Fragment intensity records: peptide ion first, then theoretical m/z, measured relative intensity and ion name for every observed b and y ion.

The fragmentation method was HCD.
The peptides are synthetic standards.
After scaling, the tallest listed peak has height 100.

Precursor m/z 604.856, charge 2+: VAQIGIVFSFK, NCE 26
147.113	3	y1
171.113	21	b2
294.181	3	y2
299.171	64	b3
314.179	1	y5++
370.721	1	y6++
381.213	9	y3
399.231	1	y7++
412.255	10	b4
455.773	1	y8++
469.277	4	b5
519.803	14	y9++
528.282	16	y4
555.321	4	y10++
582.361	3	b6
627.350	27	y5
681.429	1	b7
740.434	11	y6
797.456	100	y7
828.498	1	b8
910.540	53	y8
915.530	1	b9
1038.598	16	y9
1109.635	9	y10

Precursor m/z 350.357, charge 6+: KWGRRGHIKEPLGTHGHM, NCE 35
150.058	41	y1
241.102	38	y4++
283.806	15	y8+++
287.117	40	y2
291.626	11	y5++
315.182	4	b2
320.137	56	y6++
331.195	20	b8+++
344.139	55	y3
373.893	4	b9+++
376.679	23	y7++
416.907	14	b10+++
425.205	18	y8++
439.746	24	b7++
449.258	4	b11+++
481.198	30	y4
496.288	100	b8++
560.336	9	b9++
582.245	5	y5
639.267	36	y6
752.351	15	y7
863.458	6	y15++

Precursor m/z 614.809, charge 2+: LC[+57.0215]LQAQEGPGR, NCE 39
175.119	75	y1
274.122	100	b2
329.193	23	y3
386.215	58	y4
387.206	20	b3
515.257	27	y5
515.265	27	b4
558.267	5	y10++
643.316	34	y6
714.353	78	y7
714.360	78	b6
842.411	58	y8
843.403	24	b7
955.496	79	y9
1115.526	10	y10

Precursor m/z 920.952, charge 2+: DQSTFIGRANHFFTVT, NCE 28
110.071	8	Imm-H
219.134	8	y2
244.093	22	b2
467.250	7	y4
614.297	59	b11++
687.831	93	b12++
755.894	7	y13++
761.365	100	b13++
799.410	13	y14++
811.889	77	b14++
861.423	48	b15++
863.439	16	y15++
1090.528	14	b10
1149.580	14	y10
1227.587	21	b11
1262.664	7	y11
1374.655	12	b12

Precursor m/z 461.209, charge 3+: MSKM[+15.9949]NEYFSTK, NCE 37
147.113	72	y1
219.080	5	b2
248.160	68	y2
335.193	100	y3
347.175	5	b3
482.261	80	y4
494.210	8	b4
518.226	2	y8++
582.274	2	y9++
608.253	7	b5
625.790	3	y10++
645.324	51	y5
737.296	4	b6
774.367	11	y6
888.410	22	y7
1035.445	12	y8

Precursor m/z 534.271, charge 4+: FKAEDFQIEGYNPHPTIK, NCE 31
147.113	27	y1
260.197	10	y2
276.171	18	b2
296.142	3	b5++
298.182	10	y5++
346.708	24	y6++
347.208	11	b3
361.245	5	y3
369.676	13	b6++
403.730	17	y7++
423.559	6	y11+++
433.706	28	b7++
458.297	81	y4
476.250	15	b4
485.261	9	y8++
513.772	57	y9++
578.293	90	y10++
591.277	64	b5
595.356	17	y5
634.835	54	y11++
692.409	100	y6
698.865	6	y12++
738.346	35	b6
806.452	29	y7
866.404	58	b7
1026.537	29	y9
1155.579	6	y10

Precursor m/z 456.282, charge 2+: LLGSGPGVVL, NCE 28
132.102	33	y1
231.170	19	y2
525.303	4	b6
582.325	17	b7
681.393	100	b8
780.461	45	b9